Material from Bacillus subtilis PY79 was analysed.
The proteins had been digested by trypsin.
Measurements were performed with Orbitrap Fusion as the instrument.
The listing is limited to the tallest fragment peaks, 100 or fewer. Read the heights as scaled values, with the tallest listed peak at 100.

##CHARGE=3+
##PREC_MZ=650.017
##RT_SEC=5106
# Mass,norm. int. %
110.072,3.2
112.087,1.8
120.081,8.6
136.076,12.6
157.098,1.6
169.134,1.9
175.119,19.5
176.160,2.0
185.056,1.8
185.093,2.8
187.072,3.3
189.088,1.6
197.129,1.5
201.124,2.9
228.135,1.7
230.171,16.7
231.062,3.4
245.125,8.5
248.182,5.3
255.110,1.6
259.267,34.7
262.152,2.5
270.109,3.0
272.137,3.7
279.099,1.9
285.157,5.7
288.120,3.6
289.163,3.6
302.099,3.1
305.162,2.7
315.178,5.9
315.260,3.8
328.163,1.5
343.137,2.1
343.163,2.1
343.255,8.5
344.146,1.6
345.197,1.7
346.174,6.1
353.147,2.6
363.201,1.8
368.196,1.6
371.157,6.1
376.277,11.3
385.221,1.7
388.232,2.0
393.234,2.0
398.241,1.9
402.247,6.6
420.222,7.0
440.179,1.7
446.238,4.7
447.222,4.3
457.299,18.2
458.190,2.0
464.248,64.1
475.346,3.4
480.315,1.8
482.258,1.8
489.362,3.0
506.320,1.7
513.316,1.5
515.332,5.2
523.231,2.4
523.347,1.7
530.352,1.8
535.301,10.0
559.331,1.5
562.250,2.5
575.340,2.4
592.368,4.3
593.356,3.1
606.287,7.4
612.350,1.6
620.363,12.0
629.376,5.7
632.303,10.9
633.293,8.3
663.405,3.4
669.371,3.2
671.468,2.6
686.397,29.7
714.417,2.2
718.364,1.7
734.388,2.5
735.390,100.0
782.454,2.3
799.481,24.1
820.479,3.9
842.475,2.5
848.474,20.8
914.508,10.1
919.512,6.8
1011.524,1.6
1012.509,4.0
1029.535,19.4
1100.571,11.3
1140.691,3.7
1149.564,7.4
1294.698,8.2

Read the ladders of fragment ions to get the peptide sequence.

The neutral mass of the precursor (m/z 650.017, 3+) is 1947.029 Da.

y-ion series, C-terminus onward, starting at 19.018 (water plus a proton):
y1 175.119: +156.101 = R
y2 289.163: +114.044 = N
y3 402.247: +113.084 = L/I
y4 515.332: +113.085 = L/I
y5 629.376: +114.044 = N
y6 686.397: +57.021 = G
y7 799.481: +113.084 = L/I
y8 914.508: +115.027 = D
y9 1029.535: +115.027 = tentatively D
y10 1100.571: +71.036 = A
The gap from the last y ion to the whole peptide (MH+) is 847.47, which corresponds to a gap, left open

Beginning at a proton (1.007), read the b ions from the N-terminus:
b1 343.255: +342.248 = L/I with the terminal +229.16
b2 457.299: +114.044 = N
b3 620.363: +163.064 = Y
b4 735.390: +115.027 = D
b5 848.474: +113.084 = L/I
b6 919.512: +71.038 = A
b8 1149.564: +230.052 = tentatively D + D

Putting the steps together: (+229.16)-LNYDLA<gap 115.027>DLGNLLNR. This is not a full sequence. L stands for leucine or isoleucine, which have the same mass.

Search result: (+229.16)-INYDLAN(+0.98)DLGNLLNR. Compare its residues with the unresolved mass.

N(+0.98) weighs 115.027, for the gap of 115.027.
The whole peptide comes to 1947.026 Da, against 1947.029 measured.

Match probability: 99%
Identified fragments: 112.087 [imm. R-NH3]; 136.076 [imm. Y]; 175.119 [y1]; 187.072 [AN(+0.98) internal]; 228.135 [NL internal]; 230.171 [whole tag]; 231.062 [N(+0.98)D internal]; 272.137 [y2-NH3]; 279.099 [YD internal]; 285.157 [LGN internal]; 289.163 [y2]; 302.099 [AN(+0.98)D internal]; 315.260 [a1]; 343.255 [b1]; 344.146 [N(+0.98)DL internal]; 385.221 [y3-NH3]; 398.241 [LGNL internal]; 402.247 [y3]; 457.299 [b2]; 515.332 [y4]; 592.368 [a3]; 612.350 [y5-NH3]; 620.363 [b3]; 629.376 [y5]; 669.371 [y6-NH3]; 686.397 [y6]; 718.364 [b4-NH3]; 735.390 [b4]; 782.454 [y7-NH3]; 799.481 [y7]; 820.479 [a5]; 848.474 [b5]; 914.508 [y8]; 919.512 [b6]; 1011.524 [y9-H2O]; 1012.509 [y9-NH3]; 1029.535 [y9]; 1100.571 [y10]; 1149.564 [b8]